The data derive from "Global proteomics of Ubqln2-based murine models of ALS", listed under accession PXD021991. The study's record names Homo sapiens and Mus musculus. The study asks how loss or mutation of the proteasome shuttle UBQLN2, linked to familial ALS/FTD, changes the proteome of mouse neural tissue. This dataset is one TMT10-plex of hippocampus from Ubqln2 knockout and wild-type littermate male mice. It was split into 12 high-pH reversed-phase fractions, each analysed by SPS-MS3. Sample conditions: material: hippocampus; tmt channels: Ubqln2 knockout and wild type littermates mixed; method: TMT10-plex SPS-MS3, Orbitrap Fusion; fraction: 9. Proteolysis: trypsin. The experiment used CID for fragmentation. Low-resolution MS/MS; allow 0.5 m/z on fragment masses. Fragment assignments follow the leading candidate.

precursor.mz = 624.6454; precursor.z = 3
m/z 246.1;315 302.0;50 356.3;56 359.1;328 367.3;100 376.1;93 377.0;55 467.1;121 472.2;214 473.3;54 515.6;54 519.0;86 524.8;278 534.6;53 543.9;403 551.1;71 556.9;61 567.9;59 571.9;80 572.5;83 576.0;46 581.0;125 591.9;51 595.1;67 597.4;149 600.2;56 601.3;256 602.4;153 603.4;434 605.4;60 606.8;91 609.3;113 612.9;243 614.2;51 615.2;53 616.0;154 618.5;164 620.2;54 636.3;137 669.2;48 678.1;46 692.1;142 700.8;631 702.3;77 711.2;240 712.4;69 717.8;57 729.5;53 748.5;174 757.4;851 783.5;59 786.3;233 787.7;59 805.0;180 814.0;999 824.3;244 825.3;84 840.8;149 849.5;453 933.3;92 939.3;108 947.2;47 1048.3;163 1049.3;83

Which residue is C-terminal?
Arginine, R.

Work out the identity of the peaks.
246.1 = y2; 359.1 = y3; 467.1 = y8^2; 472.2 = y4; 473.3 = y4 13C; 515.6 = y9-H2O^2; 524.8 = y9^2; 543.9 = b7^2; 551.1 = b3; 601.3 = y5; 618.5 = p-H2O^3; 636.3 = b9^2; 700.8 = b10^2; 711.2 = b4; 748.5 = y13^2 or b11-H2O^2; 757.4 = b11^2; 786.3 = y7; 805.0 = b12-H2O^2; 814.0 = b12^2; 824.3 = b5; 825.3 = b5 13C; 849.5 = b13^2; 933.3 = y8; 939.3 = b6; 1048.3 = y9; 1049.3 = y9 13C

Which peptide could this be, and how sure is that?
1. [TMT6plex]-FSSC[Carbamidomethyl]IDM[Oxidation]GQELLAR	0.99